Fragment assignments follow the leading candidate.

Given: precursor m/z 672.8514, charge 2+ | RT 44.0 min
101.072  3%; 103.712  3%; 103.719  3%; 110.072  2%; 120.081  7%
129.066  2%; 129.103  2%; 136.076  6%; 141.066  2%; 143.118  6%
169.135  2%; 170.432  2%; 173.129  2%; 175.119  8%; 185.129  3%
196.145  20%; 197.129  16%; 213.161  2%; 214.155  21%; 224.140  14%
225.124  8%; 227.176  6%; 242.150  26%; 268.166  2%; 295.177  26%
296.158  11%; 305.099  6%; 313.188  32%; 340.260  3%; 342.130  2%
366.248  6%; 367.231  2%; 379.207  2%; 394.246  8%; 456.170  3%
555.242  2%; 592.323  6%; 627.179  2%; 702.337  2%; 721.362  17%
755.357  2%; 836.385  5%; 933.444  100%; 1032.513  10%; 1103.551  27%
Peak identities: 175.119 -> y1 +R, 379.207 -> y3 +FG, 592.323 -> y5 +NV, 721.362 -> y6 +E, 836.385 -> y7 +D, 933.444 -> y8 +P, 1032.513 -> y9 +V, 1103.551 -> y10 +A, 242.150 -> b2 +QL, 313.188 -> b3 +A, 224.140 -> b2-H2O, 225.124 -> b2-NH3, 295.177 -> b3-H2O, 296.158 -> b3-NH3, 394.246 -> b4-H2O, 101.072 -> a1, 214.155 -> a2, 169.135 -> int(VP-CO), 185.129 -> int(LA), 197.129 -> int(VP), 268.166 -> int(AVP), 342.130 -> int(PDE), 456.170 -> int(PDEN), 555.242 -> int(PDENV), 120.081 -> imm(F)
Peptide call: QLAVPDENVFGR [very high]
Calculated mass: 1343.6834 Da; Bond coverage: 8 of 11; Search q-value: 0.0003; Precursor neutral mass: 1343.688 Da

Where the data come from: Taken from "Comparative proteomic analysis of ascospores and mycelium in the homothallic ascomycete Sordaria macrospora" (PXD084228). In terms of species, the sample is from Sordaria macrospora. Sample conditions: genotype: wild type; medium: SWG medium. Digestion: trypsin. Fragmentation: HCD; instrument: Q Exactive HF.